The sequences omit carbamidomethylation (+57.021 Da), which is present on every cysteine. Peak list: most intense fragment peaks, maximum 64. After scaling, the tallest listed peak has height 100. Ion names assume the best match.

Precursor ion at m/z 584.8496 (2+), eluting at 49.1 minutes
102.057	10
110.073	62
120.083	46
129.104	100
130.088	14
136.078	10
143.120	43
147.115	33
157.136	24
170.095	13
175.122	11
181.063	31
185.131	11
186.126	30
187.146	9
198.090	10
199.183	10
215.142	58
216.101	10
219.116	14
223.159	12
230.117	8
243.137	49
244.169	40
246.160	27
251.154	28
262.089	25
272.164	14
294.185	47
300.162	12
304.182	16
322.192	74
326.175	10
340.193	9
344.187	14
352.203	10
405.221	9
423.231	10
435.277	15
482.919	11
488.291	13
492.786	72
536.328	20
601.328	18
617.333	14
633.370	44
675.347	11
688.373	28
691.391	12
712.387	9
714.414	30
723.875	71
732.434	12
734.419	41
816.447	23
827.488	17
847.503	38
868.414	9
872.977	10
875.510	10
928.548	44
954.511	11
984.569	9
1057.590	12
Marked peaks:
y1 +K: 147.12
y2 +F: 294.19
y3 +E: 423.23
y6 +TPI: 734.42
y7 +L: 847.50
y8 +H: 984.57
y8²⁺: 492.79
b2 +AL: 185.13
b3 +H: 322.19
b4 +L: 435.28
b5 +T: 536.33
b8 +PIE: 875.51
y1-H2O: 129.10
y1-NH3: 130.09
y3-H2O: 405.22
b3-H2O: 304.18
a2: 157.14
PIE internal: 340.19
HLT internal: 352.20
immonium E: 102.06
immonium H: 110.07
immonium F: 120.08
Suggested sequence: ALHLTPIEFK
Reliability: 99%
PTMs: none | Chemical formula: C56H89N13O14 | Error: +16.6 ppm | Explained intensity: 43% | Bonds covered: 7 of 9 | Precursor neutral mass: 1167.685 Da
Looks chimeric with: IETLIEEVPK [z=2] - b2 243.14, y2 244.17, b3 344.19, y5 601.33, y6 714.41, y8 928.55, y9 1057.59

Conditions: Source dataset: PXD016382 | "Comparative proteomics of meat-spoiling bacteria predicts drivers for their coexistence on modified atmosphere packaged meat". Protease for the digest: trypsin. Fragmentation by HCD; spectra measured on Q Exactive HF-X.